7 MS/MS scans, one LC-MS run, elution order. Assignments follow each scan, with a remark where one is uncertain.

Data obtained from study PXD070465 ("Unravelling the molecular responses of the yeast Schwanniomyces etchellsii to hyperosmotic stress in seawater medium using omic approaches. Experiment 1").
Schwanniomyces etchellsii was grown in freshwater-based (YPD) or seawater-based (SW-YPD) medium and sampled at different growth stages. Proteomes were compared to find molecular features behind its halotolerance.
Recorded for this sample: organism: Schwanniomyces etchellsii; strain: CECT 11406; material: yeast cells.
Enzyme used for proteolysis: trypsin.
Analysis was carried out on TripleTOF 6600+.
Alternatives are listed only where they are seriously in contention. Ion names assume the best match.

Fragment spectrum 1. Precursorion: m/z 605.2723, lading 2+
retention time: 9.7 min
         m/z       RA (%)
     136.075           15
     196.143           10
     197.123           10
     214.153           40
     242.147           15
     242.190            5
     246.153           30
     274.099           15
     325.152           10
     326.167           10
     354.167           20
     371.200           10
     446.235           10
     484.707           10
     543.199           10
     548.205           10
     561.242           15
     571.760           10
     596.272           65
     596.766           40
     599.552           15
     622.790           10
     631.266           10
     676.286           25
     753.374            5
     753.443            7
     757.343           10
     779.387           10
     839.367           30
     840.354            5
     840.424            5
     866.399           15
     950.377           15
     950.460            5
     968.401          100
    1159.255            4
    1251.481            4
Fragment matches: y8 (968.401), precursor-H2O²⁺ (596.272), a2 (214.153), precursor-NH3²⁺ (596.766), y2 (246.153), y7 (839.367), y6 (676.286), b3-NH3 (354.167), y8-H2O (950.377), imm Y (136.075), b2 (242.147), b3 (371.200), y4 (446.235), y8²⁺ (484.707), b5-H2O (631.266)
Candidate peptides:
1. QIEYDDAEAR | very strong, 99%
Precursor mass error: -0.7 ppm; Order taken from the database: Q1-I2, A7-E8, A9-R10

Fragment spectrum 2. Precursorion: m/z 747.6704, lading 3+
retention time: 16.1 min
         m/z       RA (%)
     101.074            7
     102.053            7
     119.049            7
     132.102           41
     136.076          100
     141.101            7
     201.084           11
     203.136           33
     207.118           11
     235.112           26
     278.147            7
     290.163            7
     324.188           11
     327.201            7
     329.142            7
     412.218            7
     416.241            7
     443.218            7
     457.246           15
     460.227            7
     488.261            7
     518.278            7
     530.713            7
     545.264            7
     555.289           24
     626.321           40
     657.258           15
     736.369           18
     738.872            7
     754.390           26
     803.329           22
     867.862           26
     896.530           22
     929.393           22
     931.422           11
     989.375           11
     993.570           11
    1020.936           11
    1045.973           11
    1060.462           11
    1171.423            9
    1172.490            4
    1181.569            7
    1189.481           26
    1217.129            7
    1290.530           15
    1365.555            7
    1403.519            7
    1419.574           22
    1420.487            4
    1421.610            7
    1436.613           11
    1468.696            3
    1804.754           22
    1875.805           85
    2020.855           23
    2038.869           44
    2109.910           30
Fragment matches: imm Y (136.076), b17 (1875.805), b18 (2038.869), y1 (132.102), y2 (203.136), b19 (2109.910), b10 (1189.481), b18-H2O (2020.855), b6 (803.329), b17-H2O²⁺ (929.393), b12 (1419.574), b16 (1804.754), b11 (1290.530), b5-NH3²⁺ (329.142), y11 (1181.569)
Candidate peptides:
1. QREMEEGEAETEKGEAAYAL | strong, 90%
Precursor mass error: -0.4 ppm; Order taken from the database: Q1-E6, G7-A9, K13-A16

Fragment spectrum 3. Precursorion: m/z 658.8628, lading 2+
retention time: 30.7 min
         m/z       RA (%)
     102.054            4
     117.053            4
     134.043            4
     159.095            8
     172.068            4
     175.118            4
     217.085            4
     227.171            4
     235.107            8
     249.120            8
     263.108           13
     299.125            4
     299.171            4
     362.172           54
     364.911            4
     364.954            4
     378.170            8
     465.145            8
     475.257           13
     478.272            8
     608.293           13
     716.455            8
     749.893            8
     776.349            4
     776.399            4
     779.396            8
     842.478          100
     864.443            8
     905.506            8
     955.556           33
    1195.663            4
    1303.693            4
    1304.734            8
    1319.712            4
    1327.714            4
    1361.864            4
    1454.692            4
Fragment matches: y7 (842.478), b3 (362.172), y8 (955.556), b4 (475.257), b2 (263.108), a2 (235.107), y1 (175.118)
Candidate peptides:
1. DFVLPTQIIDR | strong, 90%
Precursor mass error: -1.9 ppm; Order taken from the database: D1-F2, P5-D10

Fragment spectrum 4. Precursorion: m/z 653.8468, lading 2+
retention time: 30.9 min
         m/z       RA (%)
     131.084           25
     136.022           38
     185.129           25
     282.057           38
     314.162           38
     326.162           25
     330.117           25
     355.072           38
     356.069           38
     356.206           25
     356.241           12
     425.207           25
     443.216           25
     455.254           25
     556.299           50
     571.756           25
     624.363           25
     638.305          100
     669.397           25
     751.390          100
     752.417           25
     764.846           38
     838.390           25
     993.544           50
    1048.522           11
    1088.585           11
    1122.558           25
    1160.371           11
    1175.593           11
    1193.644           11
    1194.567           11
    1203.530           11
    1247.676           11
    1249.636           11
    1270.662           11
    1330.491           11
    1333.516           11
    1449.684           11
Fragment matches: y6 (638.305), y7 (751.390), b5 (556.299), y9 (993.544), b2 (185.129), b4-H2O (425.207), b4 (443.216), y10 (1122.558), y11-H2O (1175.593)
Candidate peptides:
1. LAEEILSAFEGK | strong, 90%
Precursor mass error: -2.0 ppm; Order taken from the database: L1-A2, S7-K12

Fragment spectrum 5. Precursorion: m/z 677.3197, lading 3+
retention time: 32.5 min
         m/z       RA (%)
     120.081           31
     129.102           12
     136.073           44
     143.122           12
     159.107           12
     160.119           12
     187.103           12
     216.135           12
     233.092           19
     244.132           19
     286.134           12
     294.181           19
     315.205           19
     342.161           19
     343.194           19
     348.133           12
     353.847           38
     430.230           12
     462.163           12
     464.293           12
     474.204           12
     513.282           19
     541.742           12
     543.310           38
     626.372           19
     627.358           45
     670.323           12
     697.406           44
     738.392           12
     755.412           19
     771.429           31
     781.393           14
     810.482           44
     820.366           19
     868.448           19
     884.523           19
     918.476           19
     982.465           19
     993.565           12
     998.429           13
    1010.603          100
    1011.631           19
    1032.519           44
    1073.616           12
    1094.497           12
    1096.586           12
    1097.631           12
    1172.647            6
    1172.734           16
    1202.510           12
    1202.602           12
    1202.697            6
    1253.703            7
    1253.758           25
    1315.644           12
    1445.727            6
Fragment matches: y5 (627.358), imm Y (136.073), y8 (1032.519), imm F (120.081), y2 (294.181), y6 (755.412), y7 (918.476), b9 (998.429), y1-H2O (129.102), y4 (464.293), y6-NH3 (738.392), y10 (1202.602)
Candidate peptides:
1. NYSGWGYGLNYQYGIFK | strong, 90%
Precursor mass error: +0.1 ppm; Order taken from the database: N1-Y7, G8-L9, G14-I15, F16-K17

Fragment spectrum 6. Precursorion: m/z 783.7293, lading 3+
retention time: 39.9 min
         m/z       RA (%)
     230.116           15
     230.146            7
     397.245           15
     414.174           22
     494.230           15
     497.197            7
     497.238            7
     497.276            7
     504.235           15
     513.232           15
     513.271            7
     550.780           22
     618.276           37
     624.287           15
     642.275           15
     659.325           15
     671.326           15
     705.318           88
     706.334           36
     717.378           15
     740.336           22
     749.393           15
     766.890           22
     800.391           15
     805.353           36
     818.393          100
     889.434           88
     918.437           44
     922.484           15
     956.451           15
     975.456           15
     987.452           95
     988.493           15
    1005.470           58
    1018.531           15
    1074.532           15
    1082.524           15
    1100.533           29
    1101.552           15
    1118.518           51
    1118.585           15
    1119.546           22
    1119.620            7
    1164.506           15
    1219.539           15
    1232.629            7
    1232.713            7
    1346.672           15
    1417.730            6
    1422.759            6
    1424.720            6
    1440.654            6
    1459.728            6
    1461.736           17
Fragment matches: y7 (818.393), b8-H2O (987.452), y8 (889.434), y6 (705.318), b8 (1005.470), b7 (918.437), y5 (618.276), b6 (805.353), b9-H2O (1100.533), b3 (414.174), b9-H2O²⁺ (550.780), b8-H2O²⁺ (494.230), y4 (504.235), b5-H2O (624.287), y7-H2O (800.391), y19-H2O²⁺ (1101.552)
Candidate peptides:
1. EHFVEYLSLLTQALSNEEAR | strong, 90%
Precursor mass error: +0.5 ppm; Order taken from the database: E1-F3, V4-Y6, L9-Q12, E17-R20

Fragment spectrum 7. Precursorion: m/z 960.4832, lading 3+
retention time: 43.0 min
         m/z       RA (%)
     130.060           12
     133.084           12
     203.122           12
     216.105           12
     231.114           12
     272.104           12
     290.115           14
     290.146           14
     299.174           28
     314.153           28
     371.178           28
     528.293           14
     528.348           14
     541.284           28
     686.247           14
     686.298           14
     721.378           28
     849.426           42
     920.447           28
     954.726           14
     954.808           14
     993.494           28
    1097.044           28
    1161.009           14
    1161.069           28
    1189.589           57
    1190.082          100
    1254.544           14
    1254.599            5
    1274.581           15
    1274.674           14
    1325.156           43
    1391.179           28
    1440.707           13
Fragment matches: y23²⁺ iso1 (1190.082), y23²⁺ (1189.589), y26²⁺ (1325.156), y8 (849.426), b3-H2O (314.153), b4-H2O (371.178), b6-H2O (541.284), y9 (920.447), y20²⁺ (1097.044), y22²⁺ (1161.069), int MTG (290.115), precursor-NH3³⁺ (954.808), a2 (203.122), b2 (231.114), int MTG-H2O (272.104)
Candidate peptides:
1. VMTGLGGAALTAFLDHAFWAQSPSFAGR | weak, 60%